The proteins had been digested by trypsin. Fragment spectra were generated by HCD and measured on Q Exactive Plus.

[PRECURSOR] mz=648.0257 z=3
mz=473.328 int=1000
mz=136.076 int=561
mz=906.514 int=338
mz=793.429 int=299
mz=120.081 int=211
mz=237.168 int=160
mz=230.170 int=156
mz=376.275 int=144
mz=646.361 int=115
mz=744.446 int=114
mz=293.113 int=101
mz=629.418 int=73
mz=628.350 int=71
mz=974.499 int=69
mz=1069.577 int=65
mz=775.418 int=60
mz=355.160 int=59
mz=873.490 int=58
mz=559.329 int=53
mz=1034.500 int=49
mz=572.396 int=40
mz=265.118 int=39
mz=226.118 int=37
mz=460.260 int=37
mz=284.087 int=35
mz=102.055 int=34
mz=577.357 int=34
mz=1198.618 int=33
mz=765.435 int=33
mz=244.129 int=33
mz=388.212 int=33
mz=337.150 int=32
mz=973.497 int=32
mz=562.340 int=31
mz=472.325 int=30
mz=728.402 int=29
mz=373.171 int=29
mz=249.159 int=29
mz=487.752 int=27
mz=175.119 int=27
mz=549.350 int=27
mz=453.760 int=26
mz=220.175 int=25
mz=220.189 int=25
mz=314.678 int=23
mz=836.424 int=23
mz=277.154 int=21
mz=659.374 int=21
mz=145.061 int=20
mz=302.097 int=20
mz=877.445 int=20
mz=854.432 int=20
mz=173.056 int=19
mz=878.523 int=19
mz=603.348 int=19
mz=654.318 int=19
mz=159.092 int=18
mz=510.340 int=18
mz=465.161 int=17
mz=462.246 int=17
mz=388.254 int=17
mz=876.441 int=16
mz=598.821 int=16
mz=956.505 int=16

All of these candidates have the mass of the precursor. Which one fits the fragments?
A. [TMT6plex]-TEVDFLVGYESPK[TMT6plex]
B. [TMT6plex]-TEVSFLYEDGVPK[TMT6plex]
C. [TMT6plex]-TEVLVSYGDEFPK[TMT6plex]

B ([TMT6plex]-TEVSFLYEDGVPK[TMT6plex]). Matches among the b and y ions: 5 for A, 14 for B and 5 for C.

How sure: 0.99
Explained peaks: {"102.055": "immonium E", "120.081": "immonium F", "136.076": "immonium Y", "145.061": "int(DG-28)", "173.056": "int(DG)", "230.170": "intact tag", "237.168": "y2^2", "249.159": "int(LY-28)", "265.118": "int(YE-28)", "277.154": "int(LY)", "284.087": "int(EDG-18)", "293.113": "int(YE)", "302.097": "int(EDG)", "376.275": "y1", "460.260": "b2", "465.161": "int(YEDG)", "473.328": "y2", "559.329": "b3", "572.396": "y3", "628.350": "b4-18", "629.418": "y4", "646.361": "b4", "744.446": "y5", "765.435": "a5", "775.418": "b5-18", "793.429": "b5", "873.490": "y6", "878.523": "a6", "906.514": "b6", "1069.577": "b7", "1198.618": "b8"}